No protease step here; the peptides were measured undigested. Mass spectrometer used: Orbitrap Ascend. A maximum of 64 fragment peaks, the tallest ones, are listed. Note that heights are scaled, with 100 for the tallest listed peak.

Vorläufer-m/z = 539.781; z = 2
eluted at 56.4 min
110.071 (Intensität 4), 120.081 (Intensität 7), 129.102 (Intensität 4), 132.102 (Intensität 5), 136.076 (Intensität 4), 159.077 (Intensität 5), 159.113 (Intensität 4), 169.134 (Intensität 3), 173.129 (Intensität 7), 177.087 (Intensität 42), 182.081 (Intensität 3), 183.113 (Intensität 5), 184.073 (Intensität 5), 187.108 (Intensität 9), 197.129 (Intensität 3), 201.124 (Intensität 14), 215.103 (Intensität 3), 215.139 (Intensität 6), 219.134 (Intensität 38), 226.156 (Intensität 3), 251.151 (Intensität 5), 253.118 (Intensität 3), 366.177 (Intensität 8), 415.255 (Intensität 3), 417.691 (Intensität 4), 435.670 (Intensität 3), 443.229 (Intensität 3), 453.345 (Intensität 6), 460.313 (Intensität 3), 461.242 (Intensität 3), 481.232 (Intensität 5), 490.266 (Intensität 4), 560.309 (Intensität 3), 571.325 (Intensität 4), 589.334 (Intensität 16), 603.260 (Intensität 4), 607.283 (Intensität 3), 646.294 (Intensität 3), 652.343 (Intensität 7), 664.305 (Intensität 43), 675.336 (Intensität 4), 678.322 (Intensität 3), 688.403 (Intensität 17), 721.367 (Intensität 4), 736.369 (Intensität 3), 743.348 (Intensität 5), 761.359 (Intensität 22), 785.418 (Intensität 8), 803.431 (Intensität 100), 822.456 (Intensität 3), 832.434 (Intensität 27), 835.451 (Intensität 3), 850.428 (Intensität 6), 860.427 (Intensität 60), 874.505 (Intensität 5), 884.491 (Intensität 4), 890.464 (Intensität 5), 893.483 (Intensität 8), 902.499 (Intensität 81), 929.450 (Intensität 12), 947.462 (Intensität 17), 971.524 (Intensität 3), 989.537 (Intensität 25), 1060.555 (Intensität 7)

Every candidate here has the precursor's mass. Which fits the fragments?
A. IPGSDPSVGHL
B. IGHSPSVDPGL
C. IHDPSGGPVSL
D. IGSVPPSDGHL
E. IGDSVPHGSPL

Candidate C. Matched b and y ions by option: 2 for A, 2 for B, 10 for C, 2 for D and 2 for E.

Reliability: high
Matched peaks: 132.10 [y1+], 219.13 [y2+], 415.26 [y4+], 251.15 [b2+], 366.18 [b3+], 607.28 [b6+], 664.31 [b7+], 761.36 [b8+], 860.43 [b9+], 947.46 [b10+], 201.12 [y2-H2O+], 646.29 [b7-H2O+], 743.35 [b8-H2O+], 929.45 [b10-H2O+], 832.43 [a9+], 110.07 [H immonium]
Probable co-eluting peptide: KPYTVVDVSA, charge 2, m/z 539.79; its peaks: 177.09 [y2+], 226.16 [b2+], 490.27 [b4+], 589.33 [b5+], 688.40 [b6+], 803.43 [b7+], 902.50 [b8+], 989.54 [b9+]